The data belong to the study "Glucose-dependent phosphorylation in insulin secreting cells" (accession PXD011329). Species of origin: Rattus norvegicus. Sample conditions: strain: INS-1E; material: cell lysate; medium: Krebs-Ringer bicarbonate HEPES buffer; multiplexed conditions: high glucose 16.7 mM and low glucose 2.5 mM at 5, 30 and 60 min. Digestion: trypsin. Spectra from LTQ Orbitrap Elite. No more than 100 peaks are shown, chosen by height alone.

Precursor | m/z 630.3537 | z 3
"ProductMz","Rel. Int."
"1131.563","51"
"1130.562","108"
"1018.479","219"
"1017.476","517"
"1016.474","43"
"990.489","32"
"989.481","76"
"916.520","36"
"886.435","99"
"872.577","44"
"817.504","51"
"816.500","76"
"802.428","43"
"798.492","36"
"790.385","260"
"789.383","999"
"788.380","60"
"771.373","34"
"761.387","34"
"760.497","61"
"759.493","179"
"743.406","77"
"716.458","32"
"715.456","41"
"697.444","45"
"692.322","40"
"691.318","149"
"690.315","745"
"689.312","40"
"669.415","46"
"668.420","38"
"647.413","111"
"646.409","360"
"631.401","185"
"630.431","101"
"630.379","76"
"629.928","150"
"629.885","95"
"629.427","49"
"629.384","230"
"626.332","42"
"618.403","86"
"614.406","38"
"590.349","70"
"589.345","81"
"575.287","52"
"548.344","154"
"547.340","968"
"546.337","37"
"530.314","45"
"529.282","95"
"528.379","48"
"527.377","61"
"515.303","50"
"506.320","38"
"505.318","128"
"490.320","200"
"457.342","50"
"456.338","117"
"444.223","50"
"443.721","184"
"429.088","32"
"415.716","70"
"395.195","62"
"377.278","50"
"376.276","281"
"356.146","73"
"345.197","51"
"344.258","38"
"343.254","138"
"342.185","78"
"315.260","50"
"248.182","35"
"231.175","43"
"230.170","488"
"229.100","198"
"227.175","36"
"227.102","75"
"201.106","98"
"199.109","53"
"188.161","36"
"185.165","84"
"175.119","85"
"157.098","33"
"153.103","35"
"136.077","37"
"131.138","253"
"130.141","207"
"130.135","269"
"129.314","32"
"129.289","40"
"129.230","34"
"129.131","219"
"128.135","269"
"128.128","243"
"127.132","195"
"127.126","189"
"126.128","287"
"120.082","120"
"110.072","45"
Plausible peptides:
- (+229.16)-DTEDVPMILVGNK(+229.16): 99%
Modified residues: a TMT 6/10/11-plex tag on the N-terminus and a TMT 6/10/11-plex tag on K13; Molecular formula: C77[13C]8H143N17[15N]2O26S; Monoisotopic mass: 1888.0381 Da; Backbone bonds with an ion: 11 of 12; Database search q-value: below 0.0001; Taxon: Rattus norvegicus; Observed mass: 1888.039 Da; Order not fixed by the main ion series: T2-E3
Peak identities: 126.128 is reporter ion | 127.126 is reporter ion | 127.132 is reporter ion | 128.128 is reporter ion | 128.135 is reporter ion | 129.131 is reporter ion | 130.135 is reporter ion | 130.141 is reporter ion | 131.138 is reporter ion | 157.098 is VG internal | 201.106 is PM-CO internal | 227.175 is IL internal | 229.100 is PM internal | 230.170 is tag ion | 231.175 is tag ion iso1 | 342.185 is PMI internal | 345.197 is b1 | 376.276 is y1 | 377.278 is y1 iso1 | 490.320 is y2 | 530.314 is y3-NH3 | 547.340 is y3 | 548.344 is y3 iso1 | 575.287 is b3 | 646.409 is y4 | 647.413 is y4 iso1 | 690.315 is b4 | 691.318 is b4 iso1 | 692.322 is b4 iso2 | 759.493 is y5 | 760.497 is y5 iso1 | 761.387 is a5 | 771.373 is b5-H2O | 789.383 is b5 | 790.385 is b5 iso1 | 872.577 is y6 | 886.435 is b6 | 989.481 is a7 | 990.489 is a7 iso1 | 1017.476 is b7 | 1018.479 is b7 iso1 | 1130.562 is b8 | 1131.563 is b8 iso1